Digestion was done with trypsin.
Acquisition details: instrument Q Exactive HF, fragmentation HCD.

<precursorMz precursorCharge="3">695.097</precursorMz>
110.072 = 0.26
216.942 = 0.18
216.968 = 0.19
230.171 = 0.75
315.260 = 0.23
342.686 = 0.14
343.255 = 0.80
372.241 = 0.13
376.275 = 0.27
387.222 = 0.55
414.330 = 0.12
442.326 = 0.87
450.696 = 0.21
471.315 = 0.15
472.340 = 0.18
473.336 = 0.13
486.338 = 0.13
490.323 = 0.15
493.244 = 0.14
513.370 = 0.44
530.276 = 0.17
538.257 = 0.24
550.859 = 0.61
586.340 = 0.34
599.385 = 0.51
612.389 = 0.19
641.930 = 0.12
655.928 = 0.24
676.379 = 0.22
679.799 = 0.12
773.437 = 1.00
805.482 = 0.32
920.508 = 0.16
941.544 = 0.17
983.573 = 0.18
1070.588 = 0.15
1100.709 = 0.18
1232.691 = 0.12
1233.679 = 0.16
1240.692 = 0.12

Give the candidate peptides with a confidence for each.
(tmt)-K(tmt)ITGIEPLPGENK(tmt) (0.99)

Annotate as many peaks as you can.
230.17 is tag ion; 376.28 is y1+; 387.22 is y5++; 486.34 is b5++; 490.32 is y2+; 550.86 is b6++; 599.39 is b7++; 655.93 is b8++; 676.38 is y4+; 773.44 is y5+; 983.57 is y7+; 1100.71 is b6+

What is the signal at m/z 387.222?
m/z 387.222 is labelled y5++, which refers to the last 5 residues (PGENK), charge 2+.

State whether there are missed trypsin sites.
The sequence shows 1: after K1.